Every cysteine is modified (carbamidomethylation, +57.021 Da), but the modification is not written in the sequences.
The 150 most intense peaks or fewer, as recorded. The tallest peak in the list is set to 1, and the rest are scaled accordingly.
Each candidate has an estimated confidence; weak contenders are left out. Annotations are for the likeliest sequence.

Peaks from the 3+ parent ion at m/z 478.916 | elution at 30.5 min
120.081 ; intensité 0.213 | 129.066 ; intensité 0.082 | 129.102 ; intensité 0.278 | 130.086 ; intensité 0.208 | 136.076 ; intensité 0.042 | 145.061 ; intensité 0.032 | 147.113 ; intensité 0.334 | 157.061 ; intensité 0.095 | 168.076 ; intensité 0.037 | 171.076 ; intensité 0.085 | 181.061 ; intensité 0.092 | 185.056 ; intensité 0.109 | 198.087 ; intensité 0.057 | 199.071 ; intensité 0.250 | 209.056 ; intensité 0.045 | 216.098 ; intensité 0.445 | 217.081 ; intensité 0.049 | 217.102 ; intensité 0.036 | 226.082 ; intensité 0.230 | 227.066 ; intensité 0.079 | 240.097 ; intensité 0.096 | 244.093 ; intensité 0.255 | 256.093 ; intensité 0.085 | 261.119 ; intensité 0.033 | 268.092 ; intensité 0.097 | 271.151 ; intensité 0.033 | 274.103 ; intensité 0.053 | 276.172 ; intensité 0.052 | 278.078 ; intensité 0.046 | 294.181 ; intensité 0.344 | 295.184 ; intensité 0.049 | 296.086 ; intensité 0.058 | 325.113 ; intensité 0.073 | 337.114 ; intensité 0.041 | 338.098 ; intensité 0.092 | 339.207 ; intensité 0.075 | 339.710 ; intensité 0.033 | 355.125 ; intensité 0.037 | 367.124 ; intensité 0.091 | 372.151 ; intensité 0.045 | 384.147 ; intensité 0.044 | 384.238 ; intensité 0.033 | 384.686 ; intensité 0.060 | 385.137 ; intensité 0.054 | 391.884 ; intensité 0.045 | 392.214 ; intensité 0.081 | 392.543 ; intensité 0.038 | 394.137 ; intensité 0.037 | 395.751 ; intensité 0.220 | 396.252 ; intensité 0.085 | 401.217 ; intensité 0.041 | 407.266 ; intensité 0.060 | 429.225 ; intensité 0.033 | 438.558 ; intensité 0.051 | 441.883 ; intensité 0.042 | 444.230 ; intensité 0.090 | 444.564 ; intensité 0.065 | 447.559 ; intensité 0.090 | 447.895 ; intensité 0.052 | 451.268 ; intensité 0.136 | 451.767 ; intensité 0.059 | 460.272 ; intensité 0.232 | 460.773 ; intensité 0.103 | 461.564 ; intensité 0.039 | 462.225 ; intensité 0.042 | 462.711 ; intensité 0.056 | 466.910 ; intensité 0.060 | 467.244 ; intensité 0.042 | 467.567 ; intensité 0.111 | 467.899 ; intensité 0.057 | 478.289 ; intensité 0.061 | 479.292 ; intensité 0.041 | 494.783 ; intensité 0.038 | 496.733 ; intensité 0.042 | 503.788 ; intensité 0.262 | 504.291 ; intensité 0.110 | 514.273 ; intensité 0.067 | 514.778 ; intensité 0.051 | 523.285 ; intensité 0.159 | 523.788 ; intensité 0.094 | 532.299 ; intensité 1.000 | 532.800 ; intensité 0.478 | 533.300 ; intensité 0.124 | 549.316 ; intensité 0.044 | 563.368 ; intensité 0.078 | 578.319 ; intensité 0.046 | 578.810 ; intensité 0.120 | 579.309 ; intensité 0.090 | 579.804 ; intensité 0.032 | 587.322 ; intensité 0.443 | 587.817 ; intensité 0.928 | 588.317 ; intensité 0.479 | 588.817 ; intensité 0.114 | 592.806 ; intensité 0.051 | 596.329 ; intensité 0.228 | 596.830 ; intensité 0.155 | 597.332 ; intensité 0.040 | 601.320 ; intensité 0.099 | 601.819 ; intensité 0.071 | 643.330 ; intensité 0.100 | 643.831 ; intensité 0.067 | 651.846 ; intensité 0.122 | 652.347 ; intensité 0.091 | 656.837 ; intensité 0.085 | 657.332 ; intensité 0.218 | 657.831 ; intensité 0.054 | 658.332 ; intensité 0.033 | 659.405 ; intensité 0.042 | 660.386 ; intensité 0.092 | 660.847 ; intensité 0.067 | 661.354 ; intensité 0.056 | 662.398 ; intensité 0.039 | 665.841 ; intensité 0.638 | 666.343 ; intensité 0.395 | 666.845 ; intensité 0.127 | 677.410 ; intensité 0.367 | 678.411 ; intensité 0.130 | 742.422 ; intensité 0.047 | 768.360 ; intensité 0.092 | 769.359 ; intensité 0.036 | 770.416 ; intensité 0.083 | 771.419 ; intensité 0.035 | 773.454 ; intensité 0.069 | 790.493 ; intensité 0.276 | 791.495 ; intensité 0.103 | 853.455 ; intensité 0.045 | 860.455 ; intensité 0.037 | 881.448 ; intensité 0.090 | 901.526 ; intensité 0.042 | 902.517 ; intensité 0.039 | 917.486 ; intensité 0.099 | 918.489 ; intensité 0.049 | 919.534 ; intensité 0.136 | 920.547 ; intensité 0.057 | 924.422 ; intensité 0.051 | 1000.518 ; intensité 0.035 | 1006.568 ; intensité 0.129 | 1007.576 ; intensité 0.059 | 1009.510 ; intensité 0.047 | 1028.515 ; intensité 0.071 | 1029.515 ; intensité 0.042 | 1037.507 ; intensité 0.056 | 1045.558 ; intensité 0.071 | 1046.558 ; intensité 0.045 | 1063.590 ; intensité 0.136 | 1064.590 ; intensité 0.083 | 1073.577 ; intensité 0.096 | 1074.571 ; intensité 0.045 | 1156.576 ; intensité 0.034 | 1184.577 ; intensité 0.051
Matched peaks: 147.113 y1 +K; 294.181 y2 +F; 407.266 y3 +I; 563.368 y4 +R; 677.410 y5 +N; 339.207 y5++; 790.493 y6 +I; 395.751 y6++; 919.534 y7 +E; 460.272 y7++; 1006.568 y8 +S; 503.788 y8++; 1063.590 y9 +G; 532.299 y9++; 596.329 y10++ +Q; 660.847 y11++ +E; 244.093 b2 +NE; 372.151 b3 +Q; 129.102 y1-H2O; 130.086 y1-NH3; 276.172 y2-H2O; 660.386 y5-NH3; 901.526 y7-H2O; 902.517 y7-NH3; 451.268 y7-H2O++; 494.783 y8-H2O++; 587.322 y10-H2O++; 587.817 y10-NH3++; 651.846 y11-H2O++; 226.082 b2-H2O; 227.066 b2-NH3; 355.125 b3-NH3; 216.098 a2; 145.061 internal-GS; 199.071 internal-SE-H2O; 217.081 internal-SE; 256.093 internal-GSE-H2O; 271.151 internal-NR; 274.103 internal-GSE; 384.238 internal-INR; 120.081 imm F; 217.102 a2 M+1; 295.184 y2 M+1; 339.710 y5++ M+1; 396.252 y6++ M+1; 451.767 y7-H2O++ M+1; 460.773 y7++ M+1; 504.291 y8++ M+1; 532.800 y9++ M+1; 533.300 y9++ M+2; 588.317 y10-NH3++ M+1; 588.817 y10-NH3++ M+2; 596.830 y10++ M+1; 597.332 y10++ M+2; 652.347 y11-H2O++ M+1; 661.354 y11++ M+1; 678.411 y5 M+1; 791.495 y6 M+1; 1007.576 y8 M+1; 1064.590 y9 M+1
Best candidate: NEQGSEINRIFK, probability 99%
Backbone bonds with an ion: 11 of 11

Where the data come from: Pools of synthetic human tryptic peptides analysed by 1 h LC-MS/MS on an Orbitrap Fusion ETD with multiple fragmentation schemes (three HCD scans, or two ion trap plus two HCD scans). Note that fragmentation was by HCD. Sample: chemically synthesised peptides.